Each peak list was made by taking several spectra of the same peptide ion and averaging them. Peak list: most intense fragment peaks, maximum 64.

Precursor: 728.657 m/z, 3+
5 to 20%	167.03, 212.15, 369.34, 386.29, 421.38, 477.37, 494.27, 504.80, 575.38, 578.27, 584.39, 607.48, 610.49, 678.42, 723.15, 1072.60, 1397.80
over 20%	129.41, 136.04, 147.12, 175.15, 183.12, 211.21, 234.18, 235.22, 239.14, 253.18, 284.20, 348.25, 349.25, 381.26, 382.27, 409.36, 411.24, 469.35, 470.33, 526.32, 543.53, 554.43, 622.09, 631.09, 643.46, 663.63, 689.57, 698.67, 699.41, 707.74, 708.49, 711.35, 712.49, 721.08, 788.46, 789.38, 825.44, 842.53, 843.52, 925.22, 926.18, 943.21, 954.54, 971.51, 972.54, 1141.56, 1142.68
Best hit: PLAEDM[+15.9949]DPSAGIEEEYHHK
Confidence in the match: high, 99%
Mods: oxidation on M6 | Formula: C93H138N24O35S | Stretches of unproven order: P1-L2, A3-E4, P8-S9, G11-I12
Fragment matches:
136.04 Y immonium
147.12 y1
183.12 a2
211.21 b2
284.20 y2
381.26 y9³⁺
411.24 b4
421.38 y3
504.80 y13³⁺
526.32 b5
584.39 y4
698.67 y12²⁺
788.46 b7
825.44 y6-NH3
842.53 y6
954.54 y7-NH3 or b9-H2O
971.51 y7
972.54 b9
1141.56 y9
1142.68 y9 iso1

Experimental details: The sample was taken from Zea mays. Ion dissociation was performed by HCD. MS2 resolution: low (0.5 m/z tolerance).